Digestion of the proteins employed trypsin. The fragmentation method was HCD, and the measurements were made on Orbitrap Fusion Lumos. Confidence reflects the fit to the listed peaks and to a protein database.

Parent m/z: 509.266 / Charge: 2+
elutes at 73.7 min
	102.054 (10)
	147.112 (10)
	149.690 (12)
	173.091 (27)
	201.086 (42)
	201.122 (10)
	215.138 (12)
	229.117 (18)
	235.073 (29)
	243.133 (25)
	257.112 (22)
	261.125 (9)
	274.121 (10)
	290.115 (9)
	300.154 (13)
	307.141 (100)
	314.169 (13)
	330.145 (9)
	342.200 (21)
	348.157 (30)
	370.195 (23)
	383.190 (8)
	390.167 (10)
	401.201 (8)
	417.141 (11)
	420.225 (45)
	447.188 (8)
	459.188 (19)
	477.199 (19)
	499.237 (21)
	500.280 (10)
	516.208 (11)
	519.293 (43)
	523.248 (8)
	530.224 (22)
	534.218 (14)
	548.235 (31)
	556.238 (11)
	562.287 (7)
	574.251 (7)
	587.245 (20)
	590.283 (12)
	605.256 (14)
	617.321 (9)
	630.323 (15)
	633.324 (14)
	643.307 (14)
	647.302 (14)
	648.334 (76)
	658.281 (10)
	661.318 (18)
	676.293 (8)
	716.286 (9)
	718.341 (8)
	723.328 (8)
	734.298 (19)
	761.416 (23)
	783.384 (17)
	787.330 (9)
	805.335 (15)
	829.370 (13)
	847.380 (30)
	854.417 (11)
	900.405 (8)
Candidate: (+27.99)-DILEVIC(+57.02)K 90%
Modifications: formylation on the N-terminus and carbamidomethylation on C7
Intensity explained: 38%
Precursor neutral mass: 1016.517 Da
Order not fixed by the main ion series: D1-I2
Annotated peaks:
	102.054 (10) = immonium E
	147.112 (10) = y1
	149.690 (12) = n/a
	173.091 (27) = n/a
	201.086 (42) = n/a
	201.122 (10) = n/a
	215.138 (12) = n/a
	229.117 (18) = a2
	235.073 (29) = n/a
	243.133 (25) = n/a
	257.112 (22) = b2
	261.125 (9) = n/a
	274.121 (10) = n/a
	290.115 (9) = y2-17
	300.154 (13) = n/a
	307.141 (100) = y2
	314.169 (13) = n/a
	330.145 (9) = n/a
	342.200 (21) = a3
	348.157 (30) = n/a
	370.195 (23) = b3
	383.190 (8) = n/a
	390.167 (10) = n/a
	401.201 (8) = n/a
	417.141 (11) = n/a
	420.225 (45) = y3
	447.188 (8) = n/a
	459.188 (19) = n/a
	477.199 (19) = n/a
	499.237 (21) = b4
	500.280 (10) = n/a
	516.208 (11) = n/a
	519.293 (43) = y4
	523.248 (8) = n/a
	530.224 (22) = n/a
	534.218 (14) = n/a
	548.235 (31) = n/a
	556.238 (11) = n/a
	562.287 (7) = n/a
	574.251 (7) = n/a
	587.245 (20) = n/a
	590.283 (12) = n/a
	605.256 (14) = n/a
	617.321 (9) = n/a
	630.323 (15) = y5-18
	633.324 (14) = n/a
	643.307 (14) = n/a
	647.302 (14) = n/a
	648.334 (76) = y5
	658.281 (10) = n/a
	661.318 (18) = n/a
	676.293 (8) = n/a
	716.286 (9) = n/a
	718.341 (8) = n/a
	723.328 (8) = n/a
	734.298 (19) = n/a
	761.416 (23) = y6
	783.384 (17) = n/a
	787.330 (9) = n/a
	805.335 (15) = n/a
	829.370 (13) = n/a
	847.380 (30) = n/a
	854.417 (11) = n/a
	900.405 (8) = n/a